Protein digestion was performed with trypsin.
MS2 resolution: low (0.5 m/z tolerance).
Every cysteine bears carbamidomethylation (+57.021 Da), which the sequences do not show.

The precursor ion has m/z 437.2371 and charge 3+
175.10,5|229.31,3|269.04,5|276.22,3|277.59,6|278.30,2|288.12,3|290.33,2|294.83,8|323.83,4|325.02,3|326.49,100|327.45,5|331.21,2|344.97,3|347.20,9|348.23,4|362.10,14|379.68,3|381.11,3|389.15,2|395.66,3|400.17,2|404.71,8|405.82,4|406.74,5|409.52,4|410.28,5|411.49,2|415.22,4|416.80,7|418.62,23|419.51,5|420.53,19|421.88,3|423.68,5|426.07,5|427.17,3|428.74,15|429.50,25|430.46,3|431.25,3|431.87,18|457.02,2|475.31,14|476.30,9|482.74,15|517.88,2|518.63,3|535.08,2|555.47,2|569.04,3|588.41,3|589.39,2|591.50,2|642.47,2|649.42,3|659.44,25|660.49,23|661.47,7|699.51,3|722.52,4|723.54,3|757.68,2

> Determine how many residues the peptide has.
It has 11 residues.

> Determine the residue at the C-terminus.
R, that is, arginine.

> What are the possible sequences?
HRIEDALQATR
Estimated probability: 0.99

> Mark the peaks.
175.10 y1; 294.83 y5++; 326.49 b5++; 347.20 y3; 362.10 b6++; 418.62 b7++; 475.31 y4; 482.74 b8++; 588.41 y5; 659.44 y6; 722.52 b6

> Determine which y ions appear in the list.
y1, y3, y4, y5 and y6.